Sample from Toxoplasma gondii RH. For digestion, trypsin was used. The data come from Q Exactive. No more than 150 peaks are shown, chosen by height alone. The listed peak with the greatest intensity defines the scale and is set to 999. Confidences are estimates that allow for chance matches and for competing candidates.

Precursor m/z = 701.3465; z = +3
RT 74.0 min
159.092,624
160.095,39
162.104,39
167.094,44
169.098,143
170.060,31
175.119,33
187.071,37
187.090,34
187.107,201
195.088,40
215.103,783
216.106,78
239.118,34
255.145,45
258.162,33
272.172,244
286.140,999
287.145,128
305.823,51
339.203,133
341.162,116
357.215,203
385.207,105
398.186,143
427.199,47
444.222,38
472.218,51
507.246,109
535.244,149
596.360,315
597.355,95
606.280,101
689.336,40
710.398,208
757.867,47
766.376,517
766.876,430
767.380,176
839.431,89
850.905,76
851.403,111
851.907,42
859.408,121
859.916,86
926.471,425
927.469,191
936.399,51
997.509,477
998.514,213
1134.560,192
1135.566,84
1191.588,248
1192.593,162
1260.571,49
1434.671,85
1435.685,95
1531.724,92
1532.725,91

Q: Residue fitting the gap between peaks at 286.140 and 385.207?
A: gap=99.067; residue=valine (V); residue mass=99.068

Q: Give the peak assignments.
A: 175.12 (y1 +R) | 272.17 (y2 +P) | 596.36 (y5 +PNL) | 710.40 (y6 +N) | 839.43 (y7 +E) | 926.47 (y8 +S) | 997.51 (y9 +A) | 1134.56 (y10 +H) | 1191.59 (y11 +G) | 689.34 (y12++ +W) | 1434.67 (y13 +G) | 1531.72 (y14 +P) | 766.38 (y14++) | 859.41 (y15++ +W) | 215.10 (b2 +VD) | 286.14 (b3 +A) | 385.21 (b4 +V) | 255.15 (y2-NH3) | 757.87 (y14-NH3++) | 850.91 (y15-NH3++) | 187.11 (a2) | 357.22 (a4) | 167.09 (internal GH-CO) | 187.07 (internal DA) | 195.09 (internal GH) | 341.16 (internal WPG) | 472.22 (internal DAVW) | 535.24 (internal PGWGH) | 606.28 (internal PGWGHA) | 159.09 (W immonium) | 160.10 (W immonium iso1) | 216.11 (b2 iso1) | 287.15 (b3 iso1) | 766.88 (y14++ iso1) | 767.38 (y14++ iso2) | 851.40 (y15-NH3++ iso1) | 851.91 (y15-NH3++ iso2) | 859.92 (y15++ iso1) | 927.47 (y8 iso1) | 998.51 (y9 iso1) | 1135.57 (y10 iso1) | 1192.59 (y11 iso1) | 1435.69 (y13 iso1) | 1532.73 (y14 iso1)

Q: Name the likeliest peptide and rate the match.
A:
- VDAVWPGWGHASENPNLPR (confidence 99%)